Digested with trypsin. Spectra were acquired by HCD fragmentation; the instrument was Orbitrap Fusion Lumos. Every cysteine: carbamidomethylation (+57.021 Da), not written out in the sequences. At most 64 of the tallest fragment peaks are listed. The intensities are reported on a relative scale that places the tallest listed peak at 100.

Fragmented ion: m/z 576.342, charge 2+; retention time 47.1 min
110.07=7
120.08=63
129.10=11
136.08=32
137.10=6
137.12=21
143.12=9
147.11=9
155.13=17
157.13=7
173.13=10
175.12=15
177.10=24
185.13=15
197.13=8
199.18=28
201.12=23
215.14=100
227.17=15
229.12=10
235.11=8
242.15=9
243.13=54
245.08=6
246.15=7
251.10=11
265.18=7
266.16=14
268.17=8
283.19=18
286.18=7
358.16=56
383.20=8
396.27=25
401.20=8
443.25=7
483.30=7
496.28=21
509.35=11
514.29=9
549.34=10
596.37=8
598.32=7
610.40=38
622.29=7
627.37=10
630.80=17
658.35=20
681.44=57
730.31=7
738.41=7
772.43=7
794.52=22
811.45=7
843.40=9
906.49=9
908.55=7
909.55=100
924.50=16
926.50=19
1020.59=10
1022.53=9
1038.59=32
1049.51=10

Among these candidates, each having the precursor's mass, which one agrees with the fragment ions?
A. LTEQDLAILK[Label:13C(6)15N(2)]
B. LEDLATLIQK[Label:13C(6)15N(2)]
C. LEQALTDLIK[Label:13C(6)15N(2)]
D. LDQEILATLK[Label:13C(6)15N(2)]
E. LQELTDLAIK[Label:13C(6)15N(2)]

Result: B, LEDLATLIQK[Label:13C(6)15N(2)]. The matched b and y ions number 3 for A, 11 for B, 4 for C, 3 for D and 3 for E.

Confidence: 0.99
Peak assignments: 155.13 (y1); 283.19 (y2); 396.27 (y3); 509.35 (y4); 610.40 (y5); 681.44 (y6); 794.52 (y7); 909.55 (y8); 1038.59 (y9); 243.13 (b2); 358.16 (b3); 137.12 (y1-H2O); 265.18 (y2-H2O); 266.16 (y2-NH3); 1020.59 (y9-H2O); 738.41 (b7-H2O); 215.14 (a2); 157.13 (internal LA-CO); 185.13 (internal LA); 199.18 (internal LI-CO); 201.12 (internal DL-CO); 227.17 (internal LI); 229.12 (internal DL); 242.15 (internal IQ); 245.08 (internal ED); 268.17 (internal LAT-H2O); 286.18 (internal LAT); 401.20 (internal DLAT)